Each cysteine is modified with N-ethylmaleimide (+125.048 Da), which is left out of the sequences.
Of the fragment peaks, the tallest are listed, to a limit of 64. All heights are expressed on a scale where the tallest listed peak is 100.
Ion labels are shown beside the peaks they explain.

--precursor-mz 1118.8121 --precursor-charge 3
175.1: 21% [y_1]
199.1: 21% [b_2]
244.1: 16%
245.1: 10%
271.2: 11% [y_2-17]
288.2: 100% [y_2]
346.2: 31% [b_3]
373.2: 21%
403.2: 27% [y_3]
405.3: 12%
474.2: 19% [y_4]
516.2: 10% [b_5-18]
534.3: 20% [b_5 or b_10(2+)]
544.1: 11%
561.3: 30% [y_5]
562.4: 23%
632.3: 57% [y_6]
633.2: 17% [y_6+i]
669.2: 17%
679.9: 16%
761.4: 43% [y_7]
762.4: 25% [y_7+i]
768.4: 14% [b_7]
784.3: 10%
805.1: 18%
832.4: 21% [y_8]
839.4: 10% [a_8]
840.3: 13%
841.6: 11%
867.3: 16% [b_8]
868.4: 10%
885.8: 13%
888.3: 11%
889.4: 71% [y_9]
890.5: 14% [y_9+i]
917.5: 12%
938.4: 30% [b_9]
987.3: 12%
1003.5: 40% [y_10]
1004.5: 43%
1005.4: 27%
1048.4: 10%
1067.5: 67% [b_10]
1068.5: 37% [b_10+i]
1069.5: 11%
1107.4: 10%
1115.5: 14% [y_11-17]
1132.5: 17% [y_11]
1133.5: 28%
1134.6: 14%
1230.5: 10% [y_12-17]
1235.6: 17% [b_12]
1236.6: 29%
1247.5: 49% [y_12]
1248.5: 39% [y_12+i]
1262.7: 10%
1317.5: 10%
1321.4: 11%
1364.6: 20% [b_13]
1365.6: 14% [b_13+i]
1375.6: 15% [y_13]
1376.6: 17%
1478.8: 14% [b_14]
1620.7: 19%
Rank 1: (+26)-TAM(ox)STPHVAEPAENEQDEQDENGAEASADLR
Certainty: 0.40
Precursor neutral mass: 3353.414 Da

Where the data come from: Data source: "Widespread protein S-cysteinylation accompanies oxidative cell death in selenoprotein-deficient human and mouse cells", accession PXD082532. The study's record names Homo sapiens and Mus musculus. The study asks whether disrupting selenocysteine metabolism upstream of GPX4 drives oxidative cell death, measuring protein S-cysteinylation. PSTK-knockout human HT-1080 cells and Txnrd1-knockout mouse Pfa1 cells were treated with or without buthionine sulfoximine to deplete glutathione, in the presence of liproxstatin-1, and cysteinylated, NEM-capped and unmodified cysteines were quantified in the same run. Recorded for this sample: extract: in-gel tryptic digest. Proteolysis: trypsin. The fragmentation method was HCD, and the measurements were made on Orbitrap Fusion Lumos. MS2 resolution: low (0.5 m/z tolerance).